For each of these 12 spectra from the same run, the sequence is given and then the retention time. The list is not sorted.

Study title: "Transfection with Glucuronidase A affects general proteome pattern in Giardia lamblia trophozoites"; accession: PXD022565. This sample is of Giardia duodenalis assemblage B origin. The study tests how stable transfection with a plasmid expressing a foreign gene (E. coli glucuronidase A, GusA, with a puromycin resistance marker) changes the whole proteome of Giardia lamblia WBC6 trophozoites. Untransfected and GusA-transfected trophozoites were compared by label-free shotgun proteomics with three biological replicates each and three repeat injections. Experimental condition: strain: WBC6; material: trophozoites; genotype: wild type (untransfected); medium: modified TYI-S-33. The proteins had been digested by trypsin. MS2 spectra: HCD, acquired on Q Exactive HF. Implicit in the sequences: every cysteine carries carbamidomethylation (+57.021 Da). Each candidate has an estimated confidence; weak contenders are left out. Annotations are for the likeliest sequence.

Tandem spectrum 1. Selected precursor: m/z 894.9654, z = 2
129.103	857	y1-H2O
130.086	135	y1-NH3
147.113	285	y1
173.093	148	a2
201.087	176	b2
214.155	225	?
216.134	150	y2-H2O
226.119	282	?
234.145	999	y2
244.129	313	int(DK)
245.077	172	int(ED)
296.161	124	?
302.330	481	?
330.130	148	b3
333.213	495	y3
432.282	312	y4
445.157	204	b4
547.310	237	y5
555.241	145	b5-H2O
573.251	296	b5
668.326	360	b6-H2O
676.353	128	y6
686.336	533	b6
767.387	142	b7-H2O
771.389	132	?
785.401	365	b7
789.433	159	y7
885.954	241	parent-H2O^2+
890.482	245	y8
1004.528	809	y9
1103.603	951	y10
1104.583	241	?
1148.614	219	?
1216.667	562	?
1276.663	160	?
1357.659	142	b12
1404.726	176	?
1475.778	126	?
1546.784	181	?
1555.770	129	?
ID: EAEDKIVNTLEDVVSK
Estimated confidence: very strong, 99%
Alternatives: none
Eluted at 44.4 min

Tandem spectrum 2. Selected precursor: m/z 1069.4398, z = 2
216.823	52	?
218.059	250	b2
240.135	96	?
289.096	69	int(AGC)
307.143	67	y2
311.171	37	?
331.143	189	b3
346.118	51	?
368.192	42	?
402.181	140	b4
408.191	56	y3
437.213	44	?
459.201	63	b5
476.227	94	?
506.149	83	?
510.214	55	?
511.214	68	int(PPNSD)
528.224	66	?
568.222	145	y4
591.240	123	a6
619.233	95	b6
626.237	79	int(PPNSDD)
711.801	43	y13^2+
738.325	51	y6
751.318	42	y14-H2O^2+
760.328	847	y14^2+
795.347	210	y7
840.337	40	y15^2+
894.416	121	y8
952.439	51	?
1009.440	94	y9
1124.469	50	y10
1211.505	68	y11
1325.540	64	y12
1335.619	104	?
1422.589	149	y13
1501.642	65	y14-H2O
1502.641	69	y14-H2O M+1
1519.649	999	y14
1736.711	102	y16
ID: GCIAGCPPNSDDVGGICTCK
Estimated confidence: very strong, 99%
Alternatives: none
Eluted at 28.7 min

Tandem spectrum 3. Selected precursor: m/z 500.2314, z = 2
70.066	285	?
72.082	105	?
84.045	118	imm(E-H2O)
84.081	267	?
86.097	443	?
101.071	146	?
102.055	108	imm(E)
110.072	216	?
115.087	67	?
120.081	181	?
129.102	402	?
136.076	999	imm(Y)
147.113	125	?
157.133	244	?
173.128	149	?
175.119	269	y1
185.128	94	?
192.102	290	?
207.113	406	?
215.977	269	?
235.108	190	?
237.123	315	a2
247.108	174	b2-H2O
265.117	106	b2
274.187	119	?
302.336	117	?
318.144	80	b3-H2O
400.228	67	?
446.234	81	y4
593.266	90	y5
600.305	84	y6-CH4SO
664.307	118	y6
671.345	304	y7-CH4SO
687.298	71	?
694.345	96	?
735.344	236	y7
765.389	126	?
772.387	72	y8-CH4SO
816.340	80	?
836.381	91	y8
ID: YTAAM(ox)EAAR
Estimated confidence: very strong, 99%
Alternatives: none
Eluted at 15.1 min

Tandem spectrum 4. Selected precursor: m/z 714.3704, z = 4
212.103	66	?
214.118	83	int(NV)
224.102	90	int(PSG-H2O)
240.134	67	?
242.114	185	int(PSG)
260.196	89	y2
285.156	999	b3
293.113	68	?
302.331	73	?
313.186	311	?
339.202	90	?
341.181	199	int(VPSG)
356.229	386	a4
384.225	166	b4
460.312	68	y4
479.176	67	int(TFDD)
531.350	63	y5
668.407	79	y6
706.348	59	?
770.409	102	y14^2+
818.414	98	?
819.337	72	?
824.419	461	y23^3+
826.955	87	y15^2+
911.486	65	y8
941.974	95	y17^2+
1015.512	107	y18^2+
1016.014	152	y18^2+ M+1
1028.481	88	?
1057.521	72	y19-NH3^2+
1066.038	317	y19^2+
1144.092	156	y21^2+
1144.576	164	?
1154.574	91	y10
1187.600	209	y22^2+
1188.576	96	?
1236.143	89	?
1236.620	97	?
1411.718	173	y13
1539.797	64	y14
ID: VANVPSGVTFDDIKGSLNENEHASILK
Estimated confidence: very strong, 99%
Alternatives: none
Eluted at 42.3 min

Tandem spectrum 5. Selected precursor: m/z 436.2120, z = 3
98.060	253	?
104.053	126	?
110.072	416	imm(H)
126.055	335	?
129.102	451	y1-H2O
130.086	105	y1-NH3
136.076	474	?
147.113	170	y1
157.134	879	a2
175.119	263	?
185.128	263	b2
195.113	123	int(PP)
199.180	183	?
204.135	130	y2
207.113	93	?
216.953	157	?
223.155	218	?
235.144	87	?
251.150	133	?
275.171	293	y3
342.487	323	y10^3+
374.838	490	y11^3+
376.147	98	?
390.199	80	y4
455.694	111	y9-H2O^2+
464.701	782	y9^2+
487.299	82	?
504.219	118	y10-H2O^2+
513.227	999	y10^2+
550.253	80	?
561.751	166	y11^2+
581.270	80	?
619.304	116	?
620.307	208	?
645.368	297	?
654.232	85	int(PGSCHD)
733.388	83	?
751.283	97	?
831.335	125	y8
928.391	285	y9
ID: ALPPPGSCHDAGK
Estimated confidence: very strong, 99%
Alternatives: none
Eluted at 13.7 min

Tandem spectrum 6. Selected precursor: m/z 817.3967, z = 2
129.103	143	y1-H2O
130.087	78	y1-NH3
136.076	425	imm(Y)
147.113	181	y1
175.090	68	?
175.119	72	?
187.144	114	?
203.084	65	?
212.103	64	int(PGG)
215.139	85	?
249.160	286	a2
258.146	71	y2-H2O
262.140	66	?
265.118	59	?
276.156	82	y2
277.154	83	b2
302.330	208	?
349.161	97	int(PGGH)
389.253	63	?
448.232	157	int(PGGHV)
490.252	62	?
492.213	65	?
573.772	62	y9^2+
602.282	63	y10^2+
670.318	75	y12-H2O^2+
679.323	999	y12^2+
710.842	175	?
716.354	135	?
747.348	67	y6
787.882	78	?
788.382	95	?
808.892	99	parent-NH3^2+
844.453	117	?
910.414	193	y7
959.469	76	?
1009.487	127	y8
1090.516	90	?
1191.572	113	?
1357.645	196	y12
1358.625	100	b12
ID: YLPGGHVYEENVEK
Estimated confidence: very strong, 99%
Alternatives: none
Likely interfering peptide: TLTQTMDKPDDLTR/2 at m/z 817.91, with y1 175.119, b2 215.139, y3 389.253, y6 716.354, y7 844.453, y9 1090.516, y10 1191.572
Eluted at 24.6 min

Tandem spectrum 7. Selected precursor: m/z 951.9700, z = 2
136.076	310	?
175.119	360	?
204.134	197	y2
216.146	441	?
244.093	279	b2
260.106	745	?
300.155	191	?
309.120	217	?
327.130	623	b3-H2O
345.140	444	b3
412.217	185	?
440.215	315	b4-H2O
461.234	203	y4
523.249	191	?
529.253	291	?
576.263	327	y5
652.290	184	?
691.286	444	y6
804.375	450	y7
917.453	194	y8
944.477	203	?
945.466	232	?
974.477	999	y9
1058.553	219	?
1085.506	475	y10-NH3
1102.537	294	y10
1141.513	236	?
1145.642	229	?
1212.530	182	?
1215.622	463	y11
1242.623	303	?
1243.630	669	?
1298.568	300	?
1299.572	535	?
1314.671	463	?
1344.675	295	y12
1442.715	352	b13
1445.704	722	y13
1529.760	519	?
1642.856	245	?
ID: ENTITELQGLLDDQEGK
Estimated confidence: very strong, 99%
Alternatives: none
Eluted at 50.2 min

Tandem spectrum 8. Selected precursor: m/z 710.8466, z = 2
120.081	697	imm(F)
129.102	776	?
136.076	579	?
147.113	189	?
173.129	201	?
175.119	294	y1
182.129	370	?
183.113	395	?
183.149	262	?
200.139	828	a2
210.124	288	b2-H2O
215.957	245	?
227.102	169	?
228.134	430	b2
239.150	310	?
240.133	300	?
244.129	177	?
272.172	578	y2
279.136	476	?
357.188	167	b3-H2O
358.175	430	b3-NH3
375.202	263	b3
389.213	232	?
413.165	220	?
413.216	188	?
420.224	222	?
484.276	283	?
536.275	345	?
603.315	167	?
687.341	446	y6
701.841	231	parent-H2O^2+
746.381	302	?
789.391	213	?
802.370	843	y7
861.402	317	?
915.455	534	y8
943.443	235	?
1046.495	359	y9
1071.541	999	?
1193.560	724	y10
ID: QVFMIDTAENPR
Estimated confidence: very strong, 99%
Alternatives: none
Eluted at 34.9 min

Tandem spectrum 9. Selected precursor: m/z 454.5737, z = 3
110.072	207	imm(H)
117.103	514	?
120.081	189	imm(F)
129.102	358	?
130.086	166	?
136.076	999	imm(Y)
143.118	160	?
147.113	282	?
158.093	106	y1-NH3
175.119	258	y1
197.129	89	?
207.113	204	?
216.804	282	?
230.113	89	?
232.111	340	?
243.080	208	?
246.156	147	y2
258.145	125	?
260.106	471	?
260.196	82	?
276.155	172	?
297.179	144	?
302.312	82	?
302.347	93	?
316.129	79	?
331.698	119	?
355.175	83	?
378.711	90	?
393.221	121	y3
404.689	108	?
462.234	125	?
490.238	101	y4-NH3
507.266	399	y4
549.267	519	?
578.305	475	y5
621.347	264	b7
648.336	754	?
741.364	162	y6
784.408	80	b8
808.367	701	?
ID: KHGGIGAYANFAR
Estimated confidence: very strong, 99%
Alternatives: none
Likely interfering peptide: VCVSWEK/2 at m/z 454.22, with y1 147.113, b2 260.106, y2 276.155, y3 462.234, y4 549.267, y5 648.336, y6 808.367
Eluted at 23.9 min

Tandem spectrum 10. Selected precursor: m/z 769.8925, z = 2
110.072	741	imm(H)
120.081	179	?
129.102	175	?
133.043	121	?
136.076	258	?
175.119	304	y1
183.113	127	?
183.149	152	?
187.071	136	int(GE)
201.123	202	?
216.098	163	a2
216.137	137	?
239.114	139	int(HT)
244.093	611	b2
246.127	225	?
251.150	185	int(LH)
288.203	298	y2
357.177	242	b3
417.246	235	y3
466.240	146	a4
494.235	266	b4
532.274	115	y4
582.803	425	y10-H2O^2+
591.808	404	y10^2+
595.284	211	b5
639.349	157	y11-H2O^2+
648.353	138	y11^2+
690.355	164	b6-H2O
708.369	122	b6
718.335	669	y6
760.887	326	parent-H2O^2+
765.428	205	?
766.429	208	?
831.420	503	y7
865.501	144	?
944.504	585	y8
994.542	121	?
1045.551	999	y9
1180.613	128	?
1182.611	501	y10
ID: NELHTLLGEDELR
Estimated confidence: very strong, 99%
Alternatives: none
Eluted at 36.5 min

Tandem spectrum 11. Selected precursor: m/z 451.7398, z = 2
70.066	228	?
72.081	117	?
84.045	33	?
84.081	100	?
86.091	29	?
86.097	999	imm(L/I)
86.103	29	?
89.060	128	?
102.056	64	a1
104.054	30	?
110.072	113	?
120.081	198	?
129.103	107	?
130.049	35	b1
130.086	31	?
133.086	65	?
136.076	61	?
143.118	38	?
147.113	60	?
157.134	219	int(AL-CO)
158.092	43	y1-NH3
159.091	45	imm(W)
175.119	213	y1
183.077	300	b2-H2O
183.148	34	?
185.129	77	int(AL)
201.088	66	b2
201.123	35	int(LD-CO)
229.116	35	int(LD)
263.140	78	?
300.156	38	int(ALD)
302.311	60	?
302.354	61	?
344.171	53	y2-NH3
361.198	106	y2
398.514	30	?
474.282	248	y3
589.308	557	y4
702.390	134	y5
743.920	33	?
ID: (ac)-SALDLWR
Estimated confidence: very strong, 99%
Alternatives: none
Eluted at 46.9 min

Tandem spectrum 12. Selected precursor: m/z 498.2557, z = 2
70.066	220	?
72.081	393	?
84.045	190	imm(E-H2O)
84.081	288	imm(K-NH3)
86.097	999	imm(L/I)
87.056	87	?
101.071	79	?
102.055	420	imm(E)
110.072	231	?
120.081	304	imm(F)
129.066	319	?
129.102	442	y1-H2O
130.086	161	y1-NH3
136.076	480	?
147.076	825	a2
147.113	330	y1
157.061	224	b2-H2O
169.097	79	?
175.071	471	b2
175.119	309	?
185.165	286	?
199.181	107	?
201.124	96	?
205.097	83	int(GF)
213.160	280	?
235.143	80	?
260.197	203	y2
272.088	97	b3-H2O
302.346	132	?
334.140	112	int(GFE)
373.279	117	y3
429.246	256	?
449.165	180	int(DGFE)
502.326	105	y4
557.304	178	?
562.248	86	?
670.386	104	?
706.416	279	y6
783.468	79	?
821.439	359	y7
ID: SSDGFEILK
Estimated confidence: very strong, 99%
Alternatives: none
Likely interfering peptide: LVLLGAPGAGK/2 at m/z 498.32, with b2 213.160, y5 429.246, y7 557.304, y8 670.386, y9 783.468
Eluted at 33.2 min